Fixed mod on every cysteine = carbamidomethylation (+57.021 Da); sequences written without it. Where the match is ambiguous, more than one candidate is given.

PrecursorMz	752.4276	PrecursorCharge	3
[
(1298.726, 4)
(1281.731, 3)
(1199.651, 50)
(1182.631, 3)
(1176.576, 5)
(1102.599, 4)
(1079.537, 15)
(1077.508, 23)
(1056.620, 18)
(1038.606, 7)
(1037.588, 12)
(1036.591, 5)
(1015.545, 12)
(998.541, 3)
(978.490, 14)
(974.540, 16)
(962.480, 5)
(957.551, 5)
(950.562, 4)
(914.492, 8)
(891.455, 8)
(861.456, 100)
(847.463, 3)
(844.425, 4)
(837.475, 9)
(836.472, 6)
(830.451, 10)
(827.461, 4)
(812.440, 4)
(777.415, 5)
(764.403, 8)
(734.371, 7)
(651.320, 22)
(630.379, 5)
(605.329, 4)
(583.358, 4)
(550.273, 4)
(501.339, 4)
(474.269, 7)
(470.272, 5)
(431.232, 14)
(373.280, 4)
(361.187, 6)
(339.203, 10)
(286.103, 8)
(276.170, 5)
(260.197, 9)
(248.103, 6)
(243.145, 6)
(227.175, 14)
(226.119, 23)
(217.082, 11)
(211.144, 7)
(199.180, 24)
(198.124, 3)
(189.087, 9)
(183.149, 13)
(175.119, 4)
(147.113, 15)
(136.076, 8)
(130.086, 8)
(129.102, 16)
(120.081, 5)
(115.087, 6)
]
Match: LLGW(kyn)IQNKVPQLPITNFNR
Estimated probability: 65%
Competing matches: nothing close
Ion assignments: 175.119 = y1; 550.273 = y4; 651.320 = y5; 764.403 = y6; 861.456 = y7; 431.232 = y7++; 974.540 = y8; 1102.599 = y9; 1199.651 = y10; 1298.726 = y11; 227.175 = b2; 474.269 = b4; 957.551 = b8; 1056.620 = b9; 1281.731 = b11; 844.425 = y7-NH3; 1182.631 = y10-NH3; 470.272 = b8-H2O++; 1038.606 = b9-H2O; 199.180 = a2; 183.149 = int(LP-CO); 198.124 = int(PQ-CO); 211.144 = int(LP); 226.119 = int(PQ); 243.145 = int(NK); 248.103 = int(GW(kyn)); 339.203 = int(PQL); 361.187 = int(LGW(kyn)); 120.081 = immonium F

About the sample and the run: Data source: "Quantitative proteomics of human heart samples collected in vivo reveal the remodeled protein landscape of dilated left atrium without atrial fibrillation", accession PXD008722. The sample comes from Homo sapiens. The sample: material: right atrium biopsy; clinical group: mitral valve regurgitation; fraction: 8. Cleavage enzyme: trypsin. MS2 spectra: HCD, acquired on Q Exactive.